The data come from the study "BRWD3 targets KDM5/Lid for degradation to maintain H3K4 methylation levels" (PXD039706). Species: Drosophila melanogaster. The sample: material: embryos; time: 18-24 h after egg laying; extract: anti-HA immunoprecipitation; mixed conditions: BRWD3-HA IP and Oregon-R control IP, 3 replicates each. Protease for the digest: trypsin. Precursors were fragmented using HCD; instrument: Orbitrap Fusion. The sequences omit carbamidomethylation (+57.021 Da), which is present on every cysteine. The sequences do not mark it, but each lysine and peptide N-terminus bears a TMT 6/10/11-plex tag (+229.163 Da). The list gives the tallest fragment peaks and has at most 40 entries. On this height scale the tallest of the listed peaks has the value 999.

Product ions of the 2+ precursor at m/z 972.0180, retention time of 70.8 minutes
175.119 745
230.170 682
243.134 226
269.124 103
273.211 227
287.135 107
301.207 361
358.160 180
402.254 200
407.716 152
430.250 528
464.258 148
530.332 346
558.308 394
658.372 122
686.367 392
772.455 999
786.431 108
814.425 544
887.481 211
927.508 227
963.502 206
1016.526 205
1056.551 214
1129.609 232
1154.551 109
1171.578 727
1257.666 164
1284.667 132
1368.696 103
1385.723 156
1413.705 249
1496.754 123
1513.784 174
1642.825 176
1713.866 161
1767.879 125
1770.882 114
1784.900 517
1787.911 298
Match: AEQQQLEDIELLER (99%)
Modifications: only the fixed ones | Matched intensity: 86% | Cleavages seen: 11 of 13 | Protein match: Laminin subunit gamma-1 (LanB2, P15215) | Organism: Drosophila melanogaster | Order not shown by the fragments: L11-E13
Ion assignments:
175.119,y1
230.170,tag ion
243.134,internal LE
273.211,a1
287.135,y2-NH3
301.207,b1
358.160,internal LED
402.254,a2
430.250,b2
530.332,y4
558.308,b3
658.372,a4
686.367,b4
772.455,y6
786.431,a5
814.425,b5
887.481,y7
927.508,b6
963.502,precursor-NH3++
1016.526,y8
1056.551,b7
1129.609,y9
1154.551,b8-NH3
1171.578,b8
1257.666,y10
1284.667,b9
1368.696,y11-NH3
1385.723,y11
1413.705,b10
1496.754,y12-NH3
1513.784,y12
1642.825,y13